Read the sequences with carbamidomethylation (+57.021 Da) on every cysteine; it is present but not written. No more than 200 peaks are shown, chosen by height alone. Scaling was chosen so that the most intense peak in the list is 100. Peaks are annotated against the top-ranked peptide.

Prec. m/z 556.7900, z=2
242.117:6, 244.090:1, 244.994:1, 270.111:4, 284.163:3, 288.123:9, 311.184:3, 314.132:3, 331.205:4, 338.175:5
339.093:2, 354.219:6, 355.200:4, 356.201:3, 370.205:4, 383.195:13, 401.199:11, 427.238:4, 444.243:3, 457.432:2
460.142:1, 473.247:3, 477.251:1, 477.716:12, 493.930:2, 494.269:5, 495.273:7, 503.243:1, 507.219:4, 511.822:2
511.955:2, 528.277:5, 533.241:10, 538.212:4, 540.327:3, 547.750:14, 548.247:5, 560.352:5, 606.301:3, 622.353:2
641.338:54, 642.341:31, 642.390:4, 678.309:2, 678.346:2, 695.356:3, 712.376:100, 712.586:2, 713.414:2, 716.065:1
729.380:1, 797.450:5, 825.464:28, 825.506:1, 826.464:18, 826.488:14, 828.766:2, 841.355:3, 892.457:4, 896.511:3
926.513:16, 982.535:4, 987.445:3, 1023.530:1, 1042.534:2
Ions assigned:
331.205: y3
494.269: y4
641.338: y5
712.376: y6
825.464: y7
926.513: y8
288.123: b3
401.199: b4
477.251: y4-NH3
695.356: y6-NH3
1023.530: y9-H2O
270.111: b3-H2O
383.195: b4-H2O
642.341: y5 13C
826.464: y7 13C
First choice: ADTIAFYGVR, 99%
PTMs: none
Chemical formula: C51H77N13O15
Monoisotopic mass: 1111.5662 Da
Mass error: -0.7 ppm
Taxon: Caulobacter vibrioides
Neutral mass: 1111.565 Da
Order not shown by the fragments: A1-D2, G8-R10

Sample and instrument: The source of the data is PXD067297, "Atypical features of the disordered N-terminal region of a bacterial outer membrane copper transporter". Organism: Caulobacter vibrioides NA1000. Protein digestion was performed with trypsin. MS/MS acquired on timsTOF Pro.